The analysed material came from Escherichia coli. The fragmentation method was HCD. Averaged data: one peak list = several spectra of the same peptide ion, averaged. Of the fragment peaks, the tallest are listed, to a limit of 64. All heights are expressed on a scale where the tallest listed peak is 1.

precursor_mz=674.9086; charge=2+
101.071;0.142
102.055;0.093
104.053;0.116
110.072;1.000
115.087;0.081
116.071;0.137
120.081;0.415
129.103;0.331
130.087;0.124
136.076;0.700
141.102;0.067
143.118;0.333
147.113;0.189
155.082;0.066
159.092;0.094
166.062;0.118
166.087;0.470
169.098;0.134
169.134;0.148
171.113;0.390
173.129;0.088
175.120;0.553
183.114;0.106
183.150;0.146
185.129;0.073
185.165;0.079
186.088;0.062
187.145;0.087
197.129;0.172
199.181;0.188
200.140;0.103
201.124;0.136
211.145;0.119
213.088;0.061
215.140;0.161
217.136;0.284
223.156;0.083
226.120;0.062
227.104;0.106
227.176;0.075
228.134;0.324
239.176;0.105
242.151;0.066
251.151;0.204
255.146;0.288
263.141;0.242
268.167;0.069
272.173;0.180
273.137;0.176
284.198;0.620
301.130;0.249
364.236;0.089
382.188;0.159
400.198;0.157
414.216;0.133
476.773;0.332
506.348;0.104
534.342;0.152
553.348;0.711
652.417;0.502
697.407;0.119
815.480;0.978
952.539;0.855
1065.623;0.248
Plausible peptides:
  GIIIHYVPALPR (99%)
PTMs: none; Share of listed intensity explained: 71%; Bond coverage: 8 of 11; Protein: Protease 3 (ptrA, P05458); Protein's organism: Escherichia coli
Fragment annotation: 175.120 = y1+; 272.173 = y2+; 553.348 = y5+; 652.417 = y6+; 815.480 = y7+; 952.539 = y8+; 476.773 = y8++; 1065.623 = y9+; 171.113 = b2+; 284.198 = b3+; 534.342 = b5+; 697.407 = b6+; 255.146 = y2-NH3+; 143.118 = a2+; 506.348 = a5+; 141.102 = internal-PA-CO; 169.098 = internal-PA; 169.134 = internal-VP-CO; 183.150 = internal-LP-CO; 185.129 = internal-AL; 197.129 = internal-VP; 199.181 = internal-II-CO; 211.145 = internal-LP; 223.156 = internal-IH-CO; 227.176 = internal-II; 251.151 = internal-IH; 263.141 = internal-YV; 268.167 = internal-VPA; 273.137 = internal-HY-CO; 301.130 = internal-HY; 364.236 = internal-IIH; 400.198 = internal-HYV; 414.216 = internal-IHY; 110.072 = Imm-H; 136.076 = Imm-Y